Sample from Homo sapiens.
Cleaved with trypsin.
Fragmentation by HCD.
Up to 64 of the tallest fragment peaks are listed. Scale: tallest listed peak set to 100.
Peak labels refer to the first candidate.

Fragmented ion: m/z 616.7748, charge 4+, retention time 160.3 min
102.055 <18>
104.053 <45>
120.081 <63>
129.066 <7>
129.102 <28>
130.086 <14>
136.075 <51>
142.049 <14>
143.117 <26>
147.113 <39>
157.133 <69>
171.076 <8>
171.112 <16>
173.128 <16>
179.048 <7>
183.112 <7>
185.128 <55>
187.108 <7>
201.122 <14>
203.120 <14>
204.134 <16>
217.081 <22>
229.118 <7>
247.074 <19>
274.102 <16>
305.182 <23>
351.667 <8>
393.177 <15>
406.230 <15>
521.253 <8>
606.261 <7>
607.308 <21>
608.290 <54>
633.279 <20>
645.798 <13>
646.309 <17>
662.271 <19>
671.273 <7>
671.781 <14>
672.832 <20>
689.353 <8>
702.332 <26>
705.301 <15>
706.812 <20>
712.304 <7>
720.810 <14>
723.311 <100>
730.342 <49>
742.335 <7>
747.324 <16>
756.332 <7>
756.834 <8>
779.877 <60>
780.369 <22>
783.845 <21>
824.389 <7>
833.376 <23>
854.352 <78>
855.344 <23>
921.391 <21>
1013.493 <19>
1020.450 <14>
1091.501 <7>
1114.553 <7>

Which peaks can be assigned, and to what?
147.113 [y1 +K], 204.134 [y2 +G], 305.182 [y3 +T], 406.230 [y4 +T], 521.253 [y5 +D], 608.290 [y6 +S], 723.311 [y7 +D], 854.352 [y8 +M], 217.081 [b2 +TD], 274.102 [b3 +G], 671.273 [b12++], 720.810 [b13++ +V], 756.332 [b14++ +A], 129.102 [y1-H2O], 130.086 [y1-NH3], 187.108 [y2-NH3], 705.301 [y7-H2O], 662.271 [b12-H2O++], 712.304 [b13-NH3++], 747.324 [b14-H2O++], 143.117 [internal GI-CO], 171.112 [internal GI], 201.122 [internal ID-CO], 229.118 [internal ID], 247.074 [internal MD], 104.053 [imm(M)], 120.081 [imm(F)], 756.834 [b14++ 13C]

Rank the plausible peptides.
TDGFGIDTC(+57.02)RSMVAVMDSDTTGK
Estimated probability: 0.99